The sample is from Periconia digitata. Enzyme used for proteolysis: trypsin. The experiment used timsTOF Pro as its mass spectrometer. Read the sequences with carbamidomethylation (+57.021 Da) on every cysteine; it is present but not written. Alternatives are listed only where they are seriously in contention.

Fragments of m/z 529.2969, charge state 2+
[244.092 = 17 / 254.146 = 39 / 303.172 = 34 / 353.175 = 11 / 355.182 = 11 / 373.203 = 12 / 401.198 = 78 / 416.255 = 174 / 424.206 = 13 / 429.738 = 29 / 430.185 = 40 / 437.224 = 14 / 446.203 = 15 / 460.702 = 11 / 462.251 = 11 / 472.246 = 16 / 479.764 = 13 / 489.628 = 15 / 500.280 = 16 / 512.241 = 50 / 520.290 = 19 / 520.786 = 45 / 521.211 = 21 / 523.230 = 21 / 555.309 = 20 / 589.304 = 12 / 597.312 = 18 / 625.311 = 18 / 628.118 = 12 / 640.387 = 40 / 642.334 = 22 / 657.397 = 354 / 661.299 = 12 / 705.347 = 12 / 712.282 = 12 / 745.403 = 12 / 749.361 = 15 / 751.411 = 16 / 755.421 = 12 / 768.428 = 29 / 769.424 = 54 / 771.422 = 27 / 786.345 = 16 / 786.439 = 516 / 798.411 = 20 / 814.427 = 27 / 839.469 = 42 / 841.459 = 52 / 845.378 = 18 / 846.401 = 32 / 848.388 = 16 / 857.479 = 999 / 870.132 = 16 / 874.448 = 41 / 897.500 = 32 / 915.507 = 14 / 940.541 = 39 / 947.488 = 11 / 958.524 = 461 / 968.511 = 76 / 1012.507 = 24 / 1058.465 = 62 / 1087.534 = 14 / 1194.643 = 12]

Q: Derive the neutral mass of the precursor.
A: M = (m/z − 1.00728) × 2 = 1056.579 Da.

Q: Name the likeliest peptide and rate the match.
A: VTAEQIIQR (prob. 0.99)

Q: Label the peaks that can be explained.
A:
254.146: b3-H2O
303.172: y2
373.203: a4
401.198: b4
416.255: y3
430.185: TAEQ internal
479.764: y8²⁺
520.290: precursor-H2O²⁺
520.786: precursor-NH3²⁺
625.311: b6-NH3
642.334: b6
657.397: y5
755.421: b7
768.428: y6-H2O
769.424: y6-NH3
786.439: y6
839.469: y7-H2O
857.479: y7
958.524: y8

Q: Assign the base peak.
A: m/z 857.479: y7, the last 7 residues (AEQIIQR), charge 1+.